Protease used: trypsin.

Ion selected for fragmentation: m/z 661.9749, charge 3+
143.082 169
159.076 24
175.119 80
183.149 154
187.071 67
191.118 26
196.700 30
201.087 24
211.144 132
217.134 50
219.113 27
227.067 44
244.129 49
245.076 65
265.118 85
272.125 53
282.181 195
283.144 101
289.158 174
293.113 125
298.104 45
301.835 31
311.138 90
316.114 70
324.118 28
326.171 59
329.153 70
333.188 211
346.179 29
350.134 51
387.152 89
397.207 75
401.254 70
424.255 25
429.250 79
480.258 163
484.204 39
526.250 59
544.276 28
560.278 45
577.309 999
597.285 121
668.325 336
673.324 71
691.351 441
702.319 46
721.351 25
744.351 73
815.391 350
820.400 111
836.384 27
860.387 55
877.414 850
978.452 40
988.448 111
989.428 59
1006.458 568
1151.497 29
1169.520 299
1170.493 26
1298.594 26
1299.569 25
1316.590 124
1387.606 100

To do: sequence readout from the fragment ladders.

The neutral mass of the precursor (m/z 661.9749, 3+) is 1982.903 Da.

Stepping through the y ions from the C-terminus, beginning from water plus a proton (19.018):
y1 175.119: +156.101 = R
y3 333.188: +158.069 = a gap that may be A + S, or G + T (this step gives no order)
y4 480.258: +147.070 = F
y5 577.309: +97.051 = P
y6 691.351: +114.042 = N
y7 820.400: +129.049 = E
y8 877.414: +57.014 = G
y9 1006.458: +129.044 = E
y10 1169.520: +163.062 = Y
y11 1316.590: +147.070 = F
Last y -> MH+ (whole peptide): 667.32 = a stretch of undetermined residues

b ladder as read from the N-terminus, with a proton (1.007) as the base:
b2 143.082: +142.075 = a gap consistent with A + A
b3 272.125: +129.043 = E
b4 387.152: +115.027 = D
b5 484.204: +97.052 = P
b6 597.285: +113.081 = L/I
b7 668.325: +71.040 = A
b8 815.391: +147.066 = F
b9 978.452: +163.061 = Y

From these steps alone: [142.075 Da]EDPLAFYEGENPF[158.069 Da]R. L is written for L/I.

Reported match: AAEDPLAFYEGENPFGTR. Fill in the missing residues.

142.075: AA, 142.074 by calculation
158.069: GT, 158.069 by calculation
Its calculated mass is 1982.901 Da, and the precursor gives 1982.903.

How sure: high, 99%
Marked peaks:
143.082,b2
159.076,internal GT
175.119,y1
183.149,internal PL-CO
187.071,internal EG
191.118,internal AF-CO
201.087,internal AE
211.144,internal PL
219.113,internal AF
227.067,internal ED-H2O
244.129,a3
245.076,internal ED
265.118,internal YE-CO
272.125,b3
282.181,internal PLA
283.144,internal FY-CO
289.158,y5++
293.113,internal YE
298.104,internal AED-H2O
311.138,internal FY
316.114,internal AED
326.171,internal DPL
333.188,y3
346.179,y6++
350.134,internal YEG
387.152,b4
397.207,internal DPLA
429.250,internal PLAF
480.258,y4
484.204,b5
560.278,y5-NH3
577.309,y5
597.285,b6
668.325,b7
691.351,y6
721.351,internal PLAFYE
815.391,b8
820.400,y7
860.387,y8-NH3
877.414,y8
978.452,b9
988.448,y9-H2O
989.428,y9-NH3
1006.458,y9
1169.520,y10
1299.569,y11-NH3
1316.590,y11